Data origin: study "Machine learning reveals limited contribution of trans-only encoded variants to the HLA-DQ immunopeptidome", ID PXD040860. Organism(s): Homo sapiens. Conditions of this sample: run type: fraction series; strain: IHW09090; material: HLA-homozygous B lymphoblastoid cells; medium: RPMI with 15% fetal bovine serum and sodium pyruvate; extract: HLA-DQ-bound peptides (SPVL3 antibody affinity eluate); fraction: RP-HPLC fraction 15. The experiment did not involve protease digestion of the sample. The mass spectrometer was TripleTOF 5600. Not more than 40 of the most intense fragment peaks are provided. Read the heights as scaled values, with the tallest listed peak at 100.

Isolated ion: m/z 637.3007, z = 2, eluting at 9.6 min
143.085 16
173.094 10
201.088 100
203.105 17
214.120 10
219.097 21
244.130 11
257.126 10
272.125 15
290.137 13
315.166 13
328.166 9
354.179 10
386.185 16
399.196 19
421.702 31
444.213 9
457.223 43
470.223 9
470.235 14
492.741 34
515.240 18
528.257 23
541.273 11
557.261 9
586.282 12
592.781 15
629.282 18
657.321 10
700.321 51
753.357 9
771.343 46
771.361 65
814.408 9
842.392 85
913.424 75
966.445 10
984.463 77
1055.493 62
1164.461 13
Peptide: KDEAAGGAAAAAAEA
Conf.: 99%
Share of listed intensity explained: 79%
Backbone bonds with an ion: 11 of 14
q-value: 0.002
From protein: Myristoylated alanine-rich C-kinase substrate (MARCKS, P29966)
Protein positions: 193-207
Taxon: Homo sapiens
Measured neutral mass: 1272.587 Da
Labelled peaks:
219.097 → y2 +EA
290.137 → y3 +A
244.130 → b2 +KD
444.213 → b4 +EA
515.240 → b5 +A
629.282 → b7 +GG
700.321 → b8 +A
771.361 → b9 +A
386.185 → b9++
842.392 → b10 +A
421.702 → b10++
913.424 → b11 +A
457.223 → b11++
984.463 → b12 +A
492.741 → b12++
1055.493 → b13 +A
528.257 → b13++
592.781 → b14++ +E
201.088 → y2-H2O
272.125 → y3-H2O
753.357 → b9-H2O
966.445 → b12-H2O
814.408 → a10
214.120 → internal AAA
257.126 → internal AAGG